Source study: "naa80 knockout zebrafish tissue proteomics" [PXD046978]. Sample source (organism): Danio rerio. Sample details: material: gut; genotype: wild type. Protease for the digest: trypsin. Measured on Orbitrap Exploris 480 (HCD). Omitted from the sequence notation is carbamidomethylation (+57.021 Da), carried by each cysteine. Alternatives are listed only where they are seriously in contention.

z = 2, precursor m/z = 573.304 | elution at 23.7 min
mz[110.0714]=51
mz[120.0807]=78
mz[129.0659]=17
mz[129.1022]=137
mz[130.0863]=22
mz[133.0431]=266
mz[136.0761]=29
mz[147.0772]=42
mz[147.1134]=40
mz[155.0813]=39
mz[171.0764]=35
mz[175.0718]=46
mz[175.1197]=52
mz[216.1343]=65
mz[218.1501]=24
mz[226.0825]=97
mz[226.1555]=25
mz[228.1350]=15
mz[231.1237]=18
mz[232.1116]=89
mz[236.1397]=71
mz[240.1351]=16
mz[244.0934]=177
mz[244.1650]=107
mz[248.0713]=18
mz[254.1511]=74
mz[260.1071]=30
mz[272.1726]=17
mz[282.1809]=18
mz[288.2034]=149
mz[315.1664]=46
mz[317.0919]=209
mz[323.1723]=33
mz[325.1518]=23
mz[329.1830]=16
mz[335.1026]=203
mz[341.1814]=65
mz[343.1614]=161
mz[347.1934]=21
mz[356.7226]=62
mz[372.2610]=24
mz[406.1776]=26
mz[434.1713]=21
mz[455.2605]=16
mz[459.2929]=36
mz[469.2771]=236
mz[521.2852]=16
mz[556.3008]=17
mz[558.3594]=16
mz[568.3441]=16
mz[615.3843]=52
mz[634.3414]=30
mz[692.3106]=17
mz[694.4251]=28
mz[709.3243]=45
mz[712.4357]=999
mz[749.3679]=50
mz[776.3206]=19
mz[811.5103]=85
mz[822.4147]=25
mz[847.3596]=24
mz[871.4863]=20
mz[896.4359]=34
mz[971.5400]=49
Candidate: SSCVPGVSKPK
Reliability: 99%
Runners-up: none
Modifications: only the fixed ones
Formula: C48H84N14O16S
Monoisotopic mass: 1144.5910 Da
Intensity explained: 68%
Backbone bonds with an ion: 9 of 10
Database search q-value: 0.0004
Source protein: Serotransferrin (tfa, B8JL43)
Protein positions: 166-176
Neutral mass: 1144.593 Da
Assigned peaks:
- 129.1022: y1-H2O
- 130.0863: y1-NH3
- 133.0431: immonium C(cam)
- 147.0772: a2
- 147.1134: y1
- 155.0813: internal PG
- 175.0718: b2
- 216.1343: internal SK
- 226.1555: y2-H2O
- 232.1116: internal CV-CO
- 244.1650: y2
- 248.0713: internal SC
- 254.1511: internal VPG
- 260.1071: internal CV
- 317.0919: b3-H2O
- 335.1026: b3
- 341.1814: internal PGVS
- 356.7226: y7++
- 372.2610: y3
- 406.1776: a4
- 434.1713: b4
- 459.2929: y4
- 469.2771: internal PGVSK
- 558.3594: y5
- 615.3843: y6
- 694.4251: y7-H2O
- 712.4357: y7
- 811.5103: y8
- 971.5400: y9